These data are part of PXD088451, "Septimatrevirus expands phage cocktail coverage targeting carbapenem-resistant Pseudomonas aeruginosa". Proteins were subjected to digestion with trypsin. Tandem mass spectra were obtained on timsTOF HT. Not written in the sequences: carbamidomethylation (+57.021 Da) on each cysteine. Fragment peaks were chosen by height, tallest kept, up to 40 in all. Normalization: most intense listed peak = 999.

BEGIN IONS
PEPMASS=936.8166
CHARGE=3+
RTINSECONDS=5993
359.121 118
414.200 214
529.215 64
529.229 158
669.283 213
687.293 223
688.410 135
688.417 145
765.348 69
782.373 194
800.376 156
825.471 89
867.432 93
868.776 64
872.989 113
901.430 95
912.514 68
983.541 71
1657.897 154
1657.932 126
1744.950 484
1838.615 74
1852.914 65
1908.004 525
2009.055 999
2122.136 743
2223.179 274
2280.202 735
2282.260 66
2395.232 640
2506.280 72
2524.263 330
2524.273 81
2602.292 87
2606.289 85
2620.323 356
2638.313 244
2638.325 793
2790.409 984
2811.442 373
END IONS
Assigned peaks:
int. NED	359.12
b4+	414.20
b5+	529.23
b7-H2O+	669.28
b7+	687.29
y6+	688.42
b8-H2O+	782.37
b8+	800.38
y7+	825.47
y16++	872.99
b9+	901.43
y8+	912.51
y9+	983.54
y15+	1657.90
y16+	1744.95
y17+	1908.00
y18+	2009.06
y19+	2122.14
y20+	2223.18
y21+	2280.20
y22+	2395.23
y23-H2O+	2506.28
y23+	2524.27
y24-H2O+	2620.32
y24+	2638.31
Likeliest peptide: AVNEDGTLTYSFVESLVASHPGFIVR [99%]
Modified residues: none
Molecular formula: C127H194N32O40
Error: +5.3 ppm
Share of listed intensity explained: 68%
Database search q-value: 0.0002